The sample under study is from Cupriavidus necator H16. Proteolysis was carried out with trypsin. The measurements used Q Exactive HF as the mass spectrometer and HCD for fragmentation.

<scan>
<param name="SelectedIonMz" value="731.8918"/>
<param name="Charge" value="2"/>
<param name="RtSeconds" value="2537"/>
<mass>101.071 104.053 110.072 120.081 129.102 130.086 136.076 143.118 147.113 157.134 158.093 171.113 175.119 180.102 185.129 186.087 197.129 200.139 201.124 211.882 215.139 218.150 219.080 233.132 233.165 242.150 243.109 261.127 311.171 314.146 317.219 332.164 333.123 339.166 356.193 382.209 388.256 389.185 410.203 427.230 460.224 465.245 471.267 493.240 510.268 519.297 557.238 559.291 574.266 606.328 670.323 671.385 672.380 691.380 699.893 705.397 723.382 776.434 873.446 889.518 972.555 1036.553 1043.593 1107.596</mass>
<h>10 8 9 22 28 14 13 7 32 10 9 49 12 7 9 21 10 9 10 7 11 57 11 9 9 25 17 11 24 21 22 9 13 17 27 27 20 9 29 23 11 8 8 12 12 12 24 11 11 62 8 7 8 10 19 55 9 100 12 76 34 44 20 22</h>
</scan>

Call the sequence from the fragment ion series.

For the precursor at m/z 731.8918 in charge state 2+, the neutral mass is 1461.769 Da.

y series, reading in from the C-terminus, initial value water plus a proton (19.018):
y1 147.113: +128.095 = K
y2 218.150: +71.037 = A
y3 317.219: +99.069 = V
y4 388.256: +71.037 = A
y5 519.297: +131.041 = M
y6 606.328: +87.031 = S
y7 705.397: +99.069 = V
y8 776.434: +71.037 = A
y9 889.518: +113.084 = L/I
y10 1036.553: +147.035 = M(+15.99)
y11 1107.596: +71.043 = A
Going from the last y ion to the whole peptide (MH+): 355.18 = a gap of unknown composition

Starting from a proton (1.007), the b series reads from the N-terminus:
b2 171.113: +170.106 = a gap consistent with A + V, or G + L/I
b3 242.150: +71.037 = A
b4 356.193: +114.043 = N
b5 427.230: +71.037 = A
b6 574.266: +147.036 = M(+15.99)

Combined: (170.106 Da)ANAM(ox)LAVSMAVAK. These steps give only the mass of each gap. Leu and Ile weigh the same, so both are written L.

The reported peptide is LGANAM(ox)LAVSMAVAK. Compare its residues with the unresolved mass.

The gap of 170.106 is LG, calculated 170.106.
Calculated mass 1461.768 Da; observed 1461.769 Da.

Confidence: 0.99
Ions assigned:
m/z 104.053: imm. M
m/z 129.102: y1-H2O
m/z 130.086: y1-NH3
m/z 143.118: a2
m/z 147.113: y1
m/z 157.134: int(LA-CO)
m/z 158.093: int(AN-CO)
m/z 171.113: b2
m/z 185.129: int(LA)
m/z 186.087: int(AN)
m/z 200.139: y2-H2O
m/z 201.124: y2-NH3
m/z 218.150: y2
m/z 219.080: int(AM(ox))
m/z 233.132: int(M(ox)L-CO)
m/z 242.150: b3
m/z 243.109: int(GAN)
m/z 261.127: int(M(ox)L)
m/z 314.146: int(GANA)
m/z 317.219: y3
m/z 332.164: int(AM(ox)L)
m/z 333.123: int(NAM(ox))
m/z 339.166: b4-NH3
m/z 356.193: b4
m/z 388.256: y4
m/z 389.185: int(AVSM)
m/z 410.203: b5-NH3
m/z 427.230: b5
m/z 510.268: y10-NH3++
m/z 519.297: y5
m/z 557.238: b6-NH3
m/z 574.266: b6
m/z 606.328: y6
m/z 670.323: b7-NH3
m/z 699.893: p-CH4SO++
m/z 705.397: y7
m/z 723.382: p-NH3++
m/z 776.434: y8
m/z 889.518: y9
m/z 972.555: y10-CH4SO
m/z 1036.553: y10
m/z 1043.593: y11-CH4SO
m/z 1107.596: y11